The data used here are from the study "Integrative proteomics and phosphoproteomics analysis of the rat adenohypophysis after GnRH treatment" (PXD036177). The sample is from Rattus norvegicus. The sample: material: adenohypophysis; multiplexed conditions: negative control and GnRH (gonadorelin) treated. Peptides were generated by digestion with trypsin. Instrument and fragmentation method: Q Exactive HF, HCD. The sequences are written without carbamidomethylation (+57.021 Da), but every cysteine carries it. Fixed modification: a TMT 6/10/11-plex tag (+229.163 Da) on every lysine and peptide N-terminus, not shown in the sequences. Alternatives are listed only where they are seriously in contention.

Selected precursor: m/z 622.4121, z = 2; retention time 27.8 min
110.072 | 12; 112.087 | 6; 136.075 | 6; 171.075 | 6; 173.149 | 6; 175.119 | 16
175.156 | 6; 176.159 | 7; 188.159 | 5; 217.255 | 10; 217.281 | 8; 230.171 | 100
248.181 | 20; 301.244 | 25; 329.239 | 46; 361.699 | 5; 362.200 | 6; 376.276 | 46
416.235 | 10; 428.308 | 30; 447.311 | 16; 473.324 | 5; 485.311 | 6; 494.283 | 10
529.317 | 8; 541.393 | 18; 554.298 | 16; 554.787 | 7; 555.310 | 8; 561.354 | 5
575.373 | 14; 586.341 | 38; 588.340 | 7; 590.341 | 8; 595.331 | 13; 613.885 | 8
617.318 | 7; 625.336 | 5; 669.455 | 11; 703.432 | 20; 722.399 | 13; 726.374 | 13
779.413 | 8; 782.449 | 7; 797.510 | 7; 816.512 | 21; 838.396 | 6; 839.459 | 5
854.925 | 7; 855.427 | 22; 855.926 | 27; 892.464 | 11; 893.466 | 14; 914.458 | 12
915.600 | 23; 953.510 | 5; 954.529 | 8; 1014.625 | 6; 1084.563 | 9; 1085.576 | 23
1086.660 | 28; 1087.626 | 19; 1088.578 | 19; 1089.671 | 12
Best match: VVIQQAK
Posterior probability: 0.99
Other candidates: nothing close
Formula: C51[13C]8H104N12[15N]2O14
Share of listed intensity explained: 38%
Bonds covered: 6 of 6
Precursor neutral mass: 1242.810 Da
Identified fragments: y1 (376.276); y2 (447.311); y3 (575.373); y4 (703.432); y5 (816.512); b1 (329.239); b2 (428.308); b3 (541.393); b4 (669.455); b5 (797.510); a1 (301.244); tag ion (230.171)